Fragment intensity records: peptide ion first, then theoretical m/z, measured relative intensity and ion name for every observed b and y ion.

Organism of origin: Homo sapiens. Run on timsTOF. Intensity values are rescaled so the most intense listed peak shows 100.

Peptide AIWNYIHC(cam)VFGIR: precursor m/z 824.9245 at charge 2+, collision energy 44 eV
345.224 <72> "y3"
371.208 <68> "b3"
485.251 <25> "b4"
492.293 <25> "y4"
591.361 <78> "y5"
648.314 <65> "b5"
751.392 <99> "y6"
761.398 <57> "b6"
888.451 <84> "y7"
898.457 <100> "b7"
1001.535 <23> "y8"
1164.598 <42> "y9"
1278.641 <53> "y10"
1464.720 <92> "y11"

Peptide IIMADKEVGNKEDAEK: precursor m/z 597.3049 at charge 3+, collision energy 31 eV
347.193 <100> "y3"
445.714 <82> "y8++"
462.219 <91> "y4"
544.280 <57> "b5"
591.262 <83> "y5"
623.817 <55> "y11++"
681.331 <32> "y12++"
716.849 <73> "y13++"
782.370 <94> "y14++"
833.400 <29> "y7"
838.912 <48> "y15++"
890.421 <57> "y8"
989.490 <44> "y9"
1118.532 <57> "y10"

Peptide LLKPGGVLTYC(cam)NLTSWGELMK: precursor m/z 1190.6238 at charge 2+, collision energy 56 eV
566.366 <53> "b6"
577.301 <54> "y5"
665.434 <81> "b7"
763.381 <85> "y6"
778.519 <98> "b8"
850.413 <100> "y7"
951.460 <13> "y8"
1042.630 <38> "b10"
1530.835 <35> "b14"
1602.729 <25> "y13"

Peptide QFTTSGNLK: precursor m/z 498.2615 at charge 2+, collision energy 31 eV
260.197 <100> "y2"
377.182 <50> "b3"
478.230 <69> "b4"
518.293 <41> "y5"
619.341 <51> "y6"
720.389 <50> "y7"
736.326 <43> "b7"

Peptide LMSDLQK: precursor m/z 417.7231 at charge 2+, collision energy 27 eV
245.132 <87> "b2"
275.171 <33> "y2"
332.164 <44> "b3"
388.255 <57> "y3"
447.191 <41> "b4"
503.282 <32> "y4"
590.314 <100> "y5"
721.355 <49> "y6"

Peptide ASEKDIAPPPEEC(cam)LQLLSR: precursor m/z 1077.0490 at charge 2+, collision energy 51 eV
375.235 <100> "y3"
416.214 <50> "b4"
531.241 <56> "b5"
644.325 <32> "b6"
715.362 <23> "b7"
1147.578 <30> "y9"
1341.683 <63> "y11"

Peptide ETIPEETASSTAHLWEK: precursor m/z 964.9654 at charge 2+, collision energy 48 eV
462.235 <100> "y3"
570.277 <23> "b5"
575.319 <52> "y4"
712.378 <45> "y5"
783.415 <36> "y6"
800.367 <25> "b7"
871.404 <31> "b8"
884.462 <72> "y7"
1058.526 <10> "y9"
1354.612 <48> "b13"

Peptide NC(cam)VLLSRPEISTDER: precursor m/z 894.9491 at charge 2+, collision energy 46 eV
304.162 <78> "y2"
374.149 <100> "b3"
720.352 <13> "y6"
946.448 <12> "y8"
1485.737 <49> "b13"

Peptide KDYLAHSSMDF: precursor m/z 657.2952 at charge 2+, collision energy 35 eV
244.129 <47> "b2"
499.186 <18> "y4"
520.277 <71> "b4"
591.314 <100> "b5"
723.277 <51> "y6"
728.373 <57> "b6"
794.314 <37> "y7"
815.405 <54> "b7"
902.437 <50> "b8"
907.398 <8> "y8"
1070.461 <47> "y9"
1185.488 <8> "y10"

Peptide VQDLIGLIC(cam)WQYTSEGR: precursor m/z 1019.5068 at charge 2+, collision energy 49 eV
343.161 <44> "b3"
456.245 <30> "b4"
549.263 <100> "y5"
569.329 <13> "b5"
712.326 <42> "y6"
739.435 <25> "b7"
852.519 <5> "b8"
1026.464 <14> "y8"
1186.495 <10> "y9"
1412.663 <5> "y11"
1469.684 <19> "y12"

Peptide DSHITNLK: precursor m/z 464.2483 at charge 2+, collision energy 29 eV
260.197 <67> "y2"
340.125 <100> "b3"
453.209 <84> "b4"
475.287 <30> "y4"
554.257 <32> "b5"
588.372 <43> "y5"
668.300 <50> "b6"
725.430 <43> "y6"
781.384 <27> "b7"
812.462 <20> "y7"

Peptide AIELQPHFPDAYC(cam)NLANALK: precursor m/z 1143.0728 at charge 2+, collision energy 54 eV
445.277 <36> "y4"
516.314 <100> "y5"
629.398 <91> "y6"
789.425 <61> "b7"
936.494 <70> "b8"
1137.572 <10> "y10"
1148.573 <62> "b10"
1219.611 <45> "b11"
1496.720 <66> "y13"

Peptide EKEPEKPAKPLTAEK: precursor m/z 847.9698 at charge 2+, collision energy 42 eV
258.145 <81> "b2"
613.283 <84> "b5"
658.377 <76> "y6"
741.378 <56> "b6"
954.562 <27> "y9"
1082.657 <74> "y10"
1308.752 <100> "y12"